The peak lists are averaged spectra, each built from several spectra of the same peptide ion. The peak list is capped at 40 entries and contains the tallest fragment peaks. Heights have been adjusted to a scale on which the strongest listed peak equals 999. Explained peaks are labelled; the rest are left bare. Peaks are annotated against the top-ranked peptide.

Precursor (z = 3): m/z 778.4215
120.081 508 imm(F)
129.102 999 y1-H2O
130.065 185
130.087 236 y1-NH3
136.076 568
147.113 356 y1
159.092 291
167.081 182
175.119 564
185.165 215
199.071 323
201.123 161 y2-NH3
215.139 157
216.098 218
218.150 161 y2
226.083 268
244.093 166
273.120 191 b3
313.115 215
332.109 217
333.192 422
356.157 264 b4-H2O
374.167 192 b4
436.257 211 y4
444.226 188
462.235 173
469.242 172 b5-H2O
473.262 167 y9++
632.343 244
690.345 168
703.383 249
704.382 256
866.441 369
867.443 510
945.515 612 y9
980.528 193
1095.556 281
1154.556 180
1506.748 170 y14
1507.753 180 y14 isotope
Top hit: TGNTIVIKPSEFTPNNAIAFAK
Probability correct: 0.90
Other contenders: none in contention
Calculated mass: 2332.2427 Da
Matched intensity: 40%
Backbone bonds with an ion: 7 of 21
From protein: Lactaldehyde dehydrogenase (aldA, P25553)
Position in protein: 169-190
Species: Escherichia coli
Order taken from the database: T1-N3, I5-K8, P9-T13, P14-I18, A19-F20

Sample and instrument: Derived from Escherichia coli. Fragmentation used: HCD.